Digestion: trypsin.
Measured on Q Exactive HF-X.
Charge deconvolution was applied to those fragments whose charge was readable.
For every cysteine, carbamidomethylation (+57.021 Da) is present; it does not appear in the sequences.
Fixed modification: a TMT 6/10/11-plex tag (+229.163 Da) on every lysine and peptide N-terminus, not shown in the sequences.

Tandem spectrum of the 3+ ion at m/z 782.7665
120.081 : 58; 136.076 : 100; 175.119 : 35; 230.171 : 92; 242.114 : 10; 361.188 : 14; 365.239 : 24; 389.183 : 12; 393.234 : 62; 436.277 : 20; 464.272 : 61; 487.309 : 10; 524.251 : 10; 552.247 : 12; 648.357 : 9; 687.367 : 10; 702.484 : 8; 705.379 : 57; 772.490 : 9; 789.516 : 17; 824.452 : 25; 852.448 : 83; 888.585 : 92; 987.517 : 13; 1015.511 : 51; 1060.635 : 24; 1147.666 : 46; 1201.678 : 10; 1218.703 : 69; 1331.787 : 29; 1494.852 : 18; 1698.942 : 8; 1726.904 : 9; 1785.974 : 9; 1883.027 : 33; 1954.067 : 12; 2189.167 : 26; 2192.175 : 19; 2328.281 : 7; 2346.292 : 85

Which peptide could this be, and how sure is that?
YAPSGFYIASGDVSGKLR (firm)

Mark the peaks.
y1 175.119, y4 702.484, y5 789.516, y6 888.585, y8 1060.635, y9 1147.666, y10 1218.703, y11 1331.787, y12 1494.852, y14 1698.942, y15 1785.974, y16 1883.027, y17 1954.067, b1 393.234, b2 464.272, b4 648.357, b5 705.379, b6 852.448, b7 1015.511, y5-NH3 772.490, y10-NH3 1201.678, b5-H2O 687.367, a1 365.239, a2 436.277, a6 824.452, a7 987.517, p 2346.292, internal PSG 242.114, internal PSGF 389.183, internal PSGFY 552.247, immonium F 120.081, immonium Y 136.076, intact tag 230.171

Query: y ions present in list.
y1, y4, y5, y6, y8, y9, y10, y11, y12, y14, y15, y16 and y17.

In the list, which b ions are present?
b1, b2, b4, b5, b6 and b7.

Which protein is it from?
WD repeat-containing protein 1 (WDR1, O75083), residues 66 to 83.

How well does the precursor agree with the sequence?
By calculation the m/z is 782.7668, which means an error of -0.4 ppm.